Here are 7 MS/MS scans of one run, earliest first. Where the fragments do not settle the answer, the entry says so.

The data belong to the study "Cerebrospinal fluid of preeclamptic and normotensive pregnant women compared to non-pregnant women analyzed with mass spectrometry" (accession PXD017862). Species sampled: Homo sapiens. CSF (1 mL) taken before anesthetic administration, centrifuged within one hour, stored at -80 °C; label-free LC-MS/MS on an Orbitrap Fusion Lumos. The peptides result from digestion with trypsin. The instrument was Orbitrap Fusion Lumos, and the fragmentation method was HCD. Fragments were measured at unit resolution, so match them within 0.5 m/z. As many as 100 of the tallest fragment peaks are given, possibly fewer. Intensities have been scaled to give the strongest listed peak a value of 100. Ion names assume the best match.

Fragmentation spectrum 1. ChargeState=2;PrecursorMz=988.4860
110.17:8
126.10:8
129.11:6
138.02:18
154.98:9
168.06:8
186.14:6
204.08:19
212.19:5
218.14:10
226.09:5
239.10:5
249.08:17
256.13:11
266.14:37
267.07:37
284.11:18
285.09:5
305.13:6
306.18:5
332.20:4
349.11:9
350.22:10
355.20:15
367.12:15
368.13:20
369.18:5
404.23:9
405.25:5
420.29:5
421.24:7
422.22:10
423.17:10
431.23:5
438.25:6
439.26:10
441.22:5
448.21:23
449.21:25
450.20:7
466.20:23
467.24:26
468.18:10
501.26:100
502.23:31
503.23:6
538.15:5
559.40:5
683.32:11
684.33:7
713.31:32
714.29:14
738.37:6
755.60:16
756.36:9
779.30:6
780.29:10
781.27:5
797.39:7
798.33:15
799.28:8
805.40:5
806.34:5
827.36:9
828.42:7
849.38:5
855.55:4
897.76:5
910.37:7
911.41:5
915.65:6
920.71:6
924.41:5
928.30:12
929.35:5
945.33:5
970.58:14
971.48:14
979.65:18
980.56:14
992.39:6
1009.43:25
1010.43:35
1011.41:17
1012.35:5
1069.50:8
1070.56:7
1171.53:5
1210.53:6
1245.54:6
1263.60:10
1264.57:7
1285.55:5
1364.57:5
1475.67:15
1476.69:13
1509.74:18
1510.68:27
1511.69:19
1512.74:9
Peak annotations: 218.14 (y2), 404.23 (y3), 501.26 (y4), 713.31 (y6), 1171.53 (y11), 1285.55 (y12), 1510.68 (y14), 266.14 (b2), 367.12 (b3), 466.20 (b4), 805.40 (b7), 1263.60 (b12), 1475.67 (b14), 129.11 (y1-18), 249.08 (b2-17), 349.11 (b3-18), 350.22 (b3-17), 448.21 (b4-18), 449.21 (b4-17), 945.33 (b9-18), 1245.54 (b12-18), 438.25 (a4), 979.65 (prec-18^2), 450.20 (b4-17+i), 502.23 (y4+i), 714.29 (y6+i), 1264.57 (b12+i), 1476.69 (b14+i), 1511.69 (y14+i)
ID: HQTVPQNTGGKN(deam)PDPWAK (prob. 55%); or HQTVPQN(deam)TGGKNPDPWAK (prob. 25%); or HQTVPQ(deam)NTGGKNPDPWAK (prob. 10%)
Too few site-determining ions to place the modification firmly.
Protein's organism: Homo sapiens | Neutral mass: 1974.957 Da

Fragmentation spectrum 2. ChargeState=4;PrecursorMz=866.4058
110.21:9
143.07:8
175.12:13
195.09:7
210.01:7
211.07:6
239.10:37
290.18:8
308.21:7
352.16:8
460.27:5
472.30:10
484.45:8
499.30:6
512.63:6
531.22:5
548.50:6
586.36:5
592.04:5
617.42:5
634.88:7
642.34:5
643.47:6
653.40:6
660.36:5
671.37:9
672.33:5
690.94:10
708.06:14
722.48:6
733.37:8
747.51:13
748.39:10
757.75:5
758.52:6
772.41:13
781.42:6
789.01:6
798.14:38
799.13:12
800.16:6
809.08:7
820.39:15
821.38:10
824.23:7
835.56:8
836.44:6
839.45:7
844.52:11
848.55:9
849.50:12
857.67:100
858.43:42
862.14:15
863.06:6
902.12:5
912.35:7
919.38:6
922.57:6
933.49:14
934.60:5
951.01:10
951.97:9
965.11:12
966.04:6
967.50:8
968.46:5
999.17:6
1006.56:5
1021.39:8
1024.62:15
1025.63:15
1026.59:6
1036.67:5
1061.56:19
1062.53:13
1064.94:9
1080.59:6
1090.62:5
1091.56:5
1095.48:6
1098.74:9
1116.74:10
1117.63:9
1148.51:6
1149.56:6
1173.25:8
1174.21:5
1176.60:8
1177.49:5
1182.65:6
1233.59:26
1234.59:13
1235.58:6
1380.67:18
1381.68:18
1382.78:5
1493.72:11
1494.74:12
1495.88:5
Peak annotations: 175.12 (y1), 472.30 (y4), 586.36 (y5), 733.37 (y6), 967.50 (y8), 484.45 (y8^2), 1024.62 (y9), 1095.48 (y10), 1182.65 (y11), 642.34 (y12^2), 722.48 (y14^2), 965.11 (y27^3), 912.35 (b9), 1148.51 (b11), 643.47 (b12^2), 708.06 (b13^2), 781.42 (b14^2), 1090.62 (b21^2), 1006.56 (y9-18), 747.51 (b8-18), 143.07 (a2), 772.41 (y22^3 or b14-18^2), 862.14 (prec-18^4), 110.21 (immonium H), 968.46 (y8+i)
ID: GLTEGLHGFHVHEFGDNTAGCTSAGPHFNPLSR (prob. 99%)
Chemical formula: C151H220N46O47S | Monoisotopic mass: 3461.5960 Da | Intensity explained: 21% | Protein's organism: Homo sapiens | Neutral mass: 3461.594 Da

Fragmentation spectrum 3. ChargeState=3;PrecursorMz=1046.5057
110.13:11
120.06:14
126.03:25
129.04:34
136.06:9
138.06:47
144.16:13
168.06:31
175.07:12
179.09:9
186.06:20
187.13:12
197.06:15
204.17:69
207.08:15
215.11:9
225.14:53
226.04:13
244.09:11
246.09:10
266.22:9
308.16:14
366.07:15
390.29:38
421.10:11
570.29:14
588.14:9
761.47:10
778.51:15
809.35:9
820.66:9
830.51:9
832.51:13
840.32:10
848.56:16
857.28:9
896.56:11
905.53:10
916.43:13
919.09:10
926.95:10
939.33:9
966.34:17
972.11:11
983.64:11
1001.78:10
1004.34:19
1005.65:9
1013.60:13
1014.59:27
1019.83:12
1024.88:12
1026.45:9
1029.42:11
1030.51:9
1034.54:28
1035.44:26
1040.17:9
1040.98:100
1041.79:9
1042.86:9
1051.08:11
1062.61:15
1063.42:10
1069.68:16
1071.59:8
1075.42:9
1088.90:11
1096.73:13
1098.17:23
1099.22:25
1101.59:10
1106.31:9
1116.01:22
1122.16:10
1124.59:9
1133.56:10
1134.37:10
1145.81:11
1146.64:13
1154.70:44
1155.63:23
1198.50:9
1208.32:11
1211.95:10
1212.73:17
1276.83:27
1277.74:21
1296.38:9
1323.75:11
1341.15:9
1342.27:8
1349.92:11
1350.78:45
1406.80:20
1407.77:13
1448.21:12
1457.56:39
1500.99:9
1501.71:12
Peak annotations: 175.07 (y1), 390.29 (y3), 778.51 (y6), 1133.56 (y9), 1005.65 (y16^2), 1062.61 (y17^2), 1098.17 (y18^2), 1154.70 (y19^2), 1276.83 (y21^2), 1457.56 (y24^2), 1500.99 (y25^2), 225.14 (b2), 830.51 (b7), 1014.59 (b9), 308.16 (b3-18), 197.06 (a2), 848.56 (y13^2 or b15-18^2), 1406.80 (y23^2 or y11-18), 1040.98 (prec-18^3), 110.13 (immonium H), 120.06 (immonium F), 136.06 (immonium Y)
ID: HSTIFEN(deam)LANKADRDQYELLC(cam)LDNTR (prob. 95%)
Chemical formula: C133H209N39O47S | Monoisotopic mass: 3136.4884 Da | Intensity explained: 32% | Protein's organism: Homo sapiens | Neutral mass: 3136.495 Da

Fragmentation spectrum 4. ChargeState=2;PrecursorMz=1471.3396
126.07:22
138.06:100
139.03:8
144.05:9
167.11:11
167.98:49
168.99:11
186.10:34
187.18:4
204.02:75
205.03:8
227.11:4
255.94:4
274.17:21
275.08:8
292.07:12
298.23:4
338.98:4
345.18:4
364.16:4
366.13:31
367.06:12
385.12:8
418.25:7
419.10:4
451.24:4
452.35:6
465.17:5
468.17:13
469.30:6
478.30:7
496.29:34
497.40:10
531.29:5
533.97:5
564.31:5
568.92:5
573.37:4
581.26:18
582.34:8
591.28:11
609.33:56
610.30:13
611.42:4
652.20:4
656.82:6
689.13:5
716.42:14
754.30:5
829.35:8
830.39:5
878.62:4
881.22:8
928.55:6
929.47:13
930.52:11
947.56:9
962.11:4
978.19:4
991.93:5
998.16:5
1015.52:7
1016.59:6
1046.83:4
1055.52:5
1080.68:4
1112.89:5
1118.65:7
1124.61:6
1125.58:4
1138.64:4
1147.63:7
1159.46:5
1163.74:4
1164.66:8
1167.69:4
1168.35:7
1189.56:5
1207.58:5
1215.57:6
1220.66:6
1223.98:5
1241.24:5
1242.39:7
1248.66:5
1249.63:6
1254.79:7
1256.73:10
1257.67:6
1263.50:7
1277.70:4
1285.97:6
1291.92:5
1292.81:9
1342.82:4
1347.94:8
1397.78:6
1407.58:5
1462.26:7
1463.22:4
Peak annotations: 418.25 (y4), 531.29 (y5), 716.42 (y7), 928.55 (y9), 1015.52 (y10), 1256.73 (y12), 496.29 (b5), 609.33 (b6), 947.56 (b9), 1147.63 (b11), 1248.66 (b12), 478.30 (b5-18), 591.28 (b6-18), 929.47 (b9-18), 468.17 (a5), 581.26 (a6), 1220.66 (a12), 1277.70 (a13), 497.40 (b5+i), 610.30 (b6+i), 1257.67 (y12+i)
ID: SASLHLPKLSITGTYDLKSVLGQLGITK as its M+1 isotope (prob. 99%)
Chemical formula: C133H226N34O40 | Monoisotopic mass: 2939.6696 Da | Intensity explained: 25% | Protein's organism: Homo sapiens | Neutral mass: 2940.665 Da (M+1 peak)

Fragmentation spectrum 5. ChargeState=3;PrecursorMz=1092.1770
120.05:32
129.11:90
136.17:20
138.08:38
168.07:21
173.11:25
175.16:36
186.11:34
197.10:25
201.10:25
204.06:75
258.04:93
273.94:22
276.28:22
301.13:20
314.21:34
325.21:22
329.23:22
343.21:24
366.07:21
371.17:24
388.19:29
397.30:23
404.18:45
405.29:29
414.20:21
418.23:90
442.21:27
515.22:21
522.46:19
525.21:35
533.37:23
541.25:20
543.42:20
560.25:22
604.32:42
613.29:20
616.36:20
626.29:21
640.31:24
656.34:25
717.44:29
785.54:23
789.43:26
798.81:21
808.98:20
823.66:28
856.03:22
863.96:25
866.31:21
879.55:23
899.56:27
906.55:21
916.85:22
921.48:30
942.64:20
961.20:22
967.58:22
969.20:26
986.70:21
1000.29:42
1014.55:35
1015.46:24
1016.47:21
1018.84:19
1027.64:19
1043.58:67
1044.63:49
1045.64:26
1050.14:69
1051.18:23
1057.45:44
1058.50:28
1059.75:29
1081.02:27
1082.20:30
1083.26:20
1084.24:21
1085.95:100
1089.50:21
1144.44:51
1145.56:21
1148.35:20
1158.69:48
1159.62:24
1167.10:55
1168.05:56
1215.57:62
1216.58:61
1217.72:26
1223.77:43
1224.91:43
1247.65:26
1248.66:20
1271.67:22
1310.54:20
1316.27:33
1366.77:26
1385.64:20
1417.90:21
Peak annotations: 175.16 (y1), 418.23 (y4), 533.37 (y5), 604.32 (y6), 717.44 (y7), 1057.45 (y10), 1144.44 (y11), 863.96 (y17^2), 921.48 (y18^2), 1050.14 (y20^2), 1085.95 (y21^2), 1167.10 (y22^2), 1223.77 (y23^2), 1316.27 (y25^2), 1366.77 (y26^2), 129.11 (b2), 258.04 (b3), 371.17 (b4), 442.21 (b5), 543.42 (b6), 626.29 (b7-18), 879.55 (b18-18^2), 343.21 (y3-18 or a4), 515.22 (y5-18 or a6), 1014.55 (y19^2 or b20^2), 1247.65 (y12 or b13), 136.17 (immonium Y), 1058.50 (y10+i), 1145.56 (y11+i)
ID: GAEIATTGQLYAAWDGGLDHCSPGWLADGSVR (prob. 99%)
Chemical formula: C143H212N40O47S | Monoisotopic mass: 3273.5149 Da | Intensity explained: 37% | Protein's organism: Homo sapiens | Neutral mass: 3273.509 Da

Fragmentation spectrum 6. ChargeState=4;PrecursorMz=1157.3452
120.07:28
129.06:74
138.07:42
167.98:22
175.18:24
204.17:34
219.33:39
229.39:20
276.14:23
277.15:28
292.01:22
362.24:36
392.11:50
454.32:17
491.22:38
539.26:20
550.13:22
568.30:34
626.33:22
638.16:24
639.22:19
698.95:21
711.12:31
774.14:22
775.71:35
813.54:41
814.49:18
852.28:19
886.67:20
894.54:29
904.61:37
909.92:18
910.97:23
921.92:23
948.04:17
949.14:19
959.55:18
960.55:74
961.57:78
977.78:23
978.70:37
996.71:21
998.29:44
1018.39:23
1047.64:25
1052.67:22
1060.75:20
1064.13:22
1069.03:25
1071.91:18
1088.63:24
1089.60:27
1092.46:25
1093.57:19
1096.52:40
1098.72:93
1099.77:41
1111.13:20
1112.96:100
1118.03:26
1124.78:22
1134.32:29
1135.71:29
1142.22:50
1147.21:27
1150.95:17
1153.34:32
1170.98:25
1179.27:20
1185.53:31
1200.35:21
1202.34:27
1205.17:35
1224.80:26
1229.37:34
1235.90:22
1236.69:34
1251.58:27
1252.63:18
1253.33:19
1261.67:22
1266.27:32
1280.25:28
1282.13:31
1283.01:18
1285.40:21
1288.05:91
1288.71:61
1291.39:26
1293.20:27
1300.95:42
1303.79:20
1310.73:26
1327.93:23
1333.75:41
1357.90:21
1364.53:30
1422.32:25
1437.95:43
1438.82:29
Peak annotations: 175.18 (y1), 813.54 (y7), 960.55 (y8), 1088.63 (y9), 1437.95 (y12), 1179.27 (y19^2), 1236.69 (y20^2), 1300.95 (y21^2), 1098.72 (y27^3), 1288.05 (y32^3), 362.24 (b3), 491.22 (b4), 1333.75 (b11), 1135.71 (b19^2), 1280.25 (b21^2), 959.55 (b8-17), 1327.93 (b22-18^2), 219.33 (a2), 1047.64 (a9), 120.07 (immonium F), 814.49 (y7+i), 1438.82 (y12+i)
ID: VFDEFKPLVEEPQNLIKQN(deam)C(cam)ELFEQLGEYKFQNALLVR (prob. 45%); or VFDEFKPLVEEPQNLIKQ(deam)NC(cam)ELFEQLGEYKFQNALLVR (prob. 25%); or VFDEFKPLVEEPQNLIKQNC(cam)ELFEQ(deam)LGEYKFQNALLVR (prob. 10%); or VFDEFKPLVEEPQN(deam)LIKQNC(cam)ELFEQLGEYKFQNALLVR (prob. 10%)
Too few site-determining ions to place the modification firmly.
Protein's organism: Homo sapiens | Neutral mass: 4625.352 Da

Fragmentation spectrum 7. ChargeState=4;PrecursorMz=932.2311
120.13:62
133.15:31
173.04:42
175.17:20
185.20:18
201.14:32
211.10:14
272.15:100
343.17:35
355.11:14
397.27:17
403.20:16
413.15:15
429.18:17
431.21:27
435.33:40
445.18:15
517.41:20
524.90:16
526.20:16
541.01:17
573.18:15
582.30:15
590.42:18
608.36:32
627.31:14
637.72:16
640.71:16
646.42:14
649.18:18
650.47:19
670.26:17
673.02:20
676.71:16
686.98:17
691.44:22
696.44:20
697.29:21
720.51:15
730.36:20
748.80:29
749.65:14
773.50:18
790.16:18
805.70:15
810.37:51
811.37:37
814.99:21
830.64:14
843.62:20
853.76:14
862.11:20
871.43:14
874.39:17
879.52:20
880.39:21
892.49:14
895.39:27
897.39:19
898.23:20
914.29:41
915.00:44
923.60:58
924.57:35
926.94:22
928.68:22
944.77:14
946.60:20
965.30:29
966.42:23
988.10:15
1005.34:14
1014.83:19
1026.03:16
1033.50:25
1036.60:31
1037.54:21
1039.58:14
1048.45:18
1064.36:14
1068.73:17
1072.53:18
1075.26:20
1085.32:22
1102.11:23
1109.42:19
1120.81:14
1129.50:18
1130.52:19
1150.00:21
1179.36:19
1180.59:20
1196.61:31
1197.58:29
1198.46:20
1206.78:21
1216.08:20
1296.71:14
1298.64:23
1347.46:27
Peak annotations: 175.17 (y1), 435.33 (y3), 582.30 (y4), 697.29 (y5), 811.37 (y6), 1037.54 (y8), 1197.58 (y9), 1298.64 (y23^2), 1347.46 (y24^2), 201.14 (b2), 343.17 (b4), 773.50 (b8), 1033.50 (b10), 1130.52 (b11), 1036.60 (b20^2), 1216.08 (b24^2), 608.36 (b7-18), 173.04 (a2), 272.15 (y2 or b3), 1206.78 (y21^2 or b24-18^2), 1296.71 (y10 or b13-18), 120.13 (immonium F), 1198.46 (y9+i)
ID: TVAAPSVFIFPPSDEQLKSGTASVVC(cam)LLNN(deam)FYPR (prob. 40%); or TVAAPSVFIFPPSDEQLKSGTASVVC(cam)LLN(deam)NFYPR (prob. 35%); or TVAAPSVFIFPPSDEQLKSGTASVVC(cam)LLNNFYPR as its M+1 isotope (prob. 10%); or TVAAPSVFIFPPSDEQ(deam)LKSGTASVVC(cam)LLNNFYPR (prob. 10%)
Neutral mass: 3724.895 Da